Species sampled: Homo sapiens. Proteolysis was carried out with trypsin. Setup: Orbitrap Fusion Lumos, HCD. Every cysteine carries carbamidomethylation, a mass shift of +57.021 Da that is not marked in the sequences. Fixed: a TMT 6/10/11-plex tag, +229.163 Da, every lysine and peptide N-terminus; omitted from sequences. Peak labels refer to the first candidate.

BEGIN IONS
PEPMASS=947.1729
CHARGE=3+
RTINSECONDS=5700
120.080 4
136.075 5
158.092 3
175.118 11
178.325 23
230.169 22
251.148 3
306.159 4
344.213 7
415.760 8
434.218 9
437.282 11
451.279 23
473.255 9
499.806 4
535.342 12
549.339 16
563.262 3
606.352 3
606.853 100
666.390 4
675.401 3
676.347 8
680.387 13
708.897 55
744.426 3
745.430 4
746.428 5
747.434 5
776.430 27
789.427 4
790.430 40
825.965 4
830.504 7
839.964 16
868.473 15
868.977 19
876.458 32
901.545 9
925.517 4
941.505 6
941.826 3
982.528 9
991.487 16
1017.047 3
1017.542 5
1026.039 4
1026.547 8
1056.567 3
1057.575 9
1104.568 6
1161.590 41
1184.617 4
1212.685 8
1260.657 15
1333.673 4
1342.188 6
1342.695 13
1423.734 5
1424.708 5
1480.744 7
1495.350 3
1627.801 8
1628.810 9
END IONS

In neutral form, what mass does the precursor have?
(m/z − 1.00728) × 3 = 2838.497 Da.

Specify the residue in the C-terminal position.
Arginine, symbol R.

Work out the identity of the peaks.
175.12: y1
306.16: y2
434.22: y3
563.26: y4
676.35: y5
789.43: y6
876.46: y7
991.49: y8
1104.57: y9
1161.59: y10
1260.66: y11
1423.73: y12
1480.74: y13
1627.80: y14
344.21: b1
473.26: b2
830.50: b3
415.76: b3²⁺
901.55: b4
451.28: b4²⁺
499.81: b5²⁺
549.34: b6²⁺
1212.69: b7
606.85: b7²⁺
680.39: b8²⁺
708.90: b9²⁺
790.43: b10²⁺
839.96: b11²⁺
868.47: b12²⁺
982.53: b14²⁺
1026.04: b15²⁺
158.09: y1-NH3
1017.05: b15-H2O²⁺
1017.54: b15-NH3²⁺
941.51: prec-NH3³⁺
120.08: immonium F
136.08: immonium Y
230.17: intact tag
868.98: b12²⁺+i
1026.55: b15²⁺+i
1628.81: y14+i

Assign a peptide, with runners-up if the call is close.
NEKAPVDFGYVGIDSILEQMR (99%)

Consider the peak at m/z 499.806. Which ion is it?
At m/z 499.806 the ion is b5²⁺, which denotes the first 5 residues (NEKAP), charge 2+.